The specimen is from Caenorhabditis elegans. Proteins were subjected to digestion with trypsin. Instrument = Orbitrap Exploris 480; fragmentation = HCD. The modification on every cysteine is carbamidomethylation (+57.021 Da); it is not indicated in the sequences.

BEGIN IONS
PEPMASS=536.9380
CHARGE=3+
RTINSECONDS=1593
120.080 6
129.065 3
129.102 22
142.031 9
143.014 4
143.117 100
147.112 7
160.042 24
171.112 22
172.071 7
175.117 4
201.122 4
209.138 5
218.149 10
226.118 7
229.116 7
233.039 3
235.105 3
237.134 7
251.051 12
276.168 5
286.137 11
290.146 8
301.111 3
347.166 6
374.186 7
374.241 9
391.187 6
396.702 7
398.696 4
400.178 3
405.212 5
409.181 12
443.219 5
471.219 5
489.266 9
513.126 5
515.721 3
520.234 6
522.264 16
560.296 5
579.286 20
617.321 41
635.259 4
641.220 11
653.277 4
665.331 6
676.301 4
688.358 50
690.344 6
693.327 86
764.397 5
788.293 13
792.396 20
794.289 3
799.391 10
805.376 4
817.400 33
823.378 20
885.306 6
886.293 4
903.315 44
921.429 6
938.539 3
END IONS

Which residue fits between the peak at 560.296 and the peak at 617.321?
Measured gap 57.025 versus residue mass 57.021: a match to glycine (G).

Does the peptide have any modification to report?
No, nothing to report.

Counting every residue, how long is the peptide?
Number of residues: 17.

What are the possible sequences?
HVGDLGNVEAGADGVAK
Estimated probability: 99%
Could also be: none in contention

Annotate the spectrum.
129.065 (int. AG); 129.102 (y1-18); 143.117 (int. LG-28); 147.112 (y1); 171.112 (int. LG); 172.071 (int. GN); 201.122 (y2-17); 209.138 (a2); 218.149 (y2); 229.116 (int. DL); 237.134 (b2); 286.137 (int. GDL); 290.146 (b6^2+); 301.111 (int. GADG); 347.166 (b7^2+); 374.241 (y4); 396.702 (b8^2+); 400.178 (int. DLGN); 409.181 (b4); 489.266 (y5); 522.264 (b5); 560.296 (y6); 579.286 (b6); 617.321 (y7); 665.331 (a7); 676.301 (b7-17); 688.358 (y8); 693.327 (b7); 764.397 (a8); 792.396 (b8); 799.391 (y9-18); 817.400 (y9); 921.429 (b9)